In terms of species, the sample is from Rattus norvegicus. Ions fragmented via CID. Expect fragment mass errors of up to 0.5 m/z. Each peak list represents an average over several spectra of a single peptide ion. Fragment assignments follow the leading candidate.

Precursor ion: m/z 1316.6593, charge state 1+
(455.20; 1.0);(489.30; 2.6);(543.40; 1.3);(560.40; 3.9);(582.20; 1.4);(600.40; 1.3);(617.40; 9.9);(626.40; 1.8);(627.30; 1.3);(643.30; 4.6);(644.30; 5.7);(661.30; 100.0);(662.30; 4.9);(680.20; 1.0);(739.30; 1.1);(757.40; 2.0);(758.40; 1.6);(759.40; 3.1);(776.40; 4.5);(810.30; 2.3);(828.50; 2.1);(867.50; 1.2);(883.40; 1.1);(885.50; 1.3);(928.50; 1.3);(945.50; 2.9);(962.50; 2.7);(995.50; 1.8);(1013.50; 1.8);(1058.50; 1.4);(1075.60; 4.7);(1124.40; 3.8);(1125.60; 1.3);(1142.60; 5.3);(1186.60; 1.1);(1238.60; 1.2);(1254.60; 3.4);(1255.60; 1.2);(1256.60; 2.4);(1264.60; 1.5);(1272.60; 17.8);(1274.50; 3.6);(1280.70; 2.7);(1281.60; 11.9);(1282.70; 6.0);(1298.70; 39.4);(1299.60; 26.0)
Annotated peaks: 661.30 (y(6)), 1298.70 (precursor-H2O), 1142.60 (b(10)), 662.30 (y(6) 13C), 1075.60 (y(9)), 776.40 (y(7)), 560.40 (y(5)), 962.50 (y(8)), 828.50 (b(7)), 757.40 (b(6))
Match: LQIWDTAGQER
Probability: 0.60
Alternative assignments: LQLWDTAGQER, 0.35
These differ only by I and L, which have the same mass.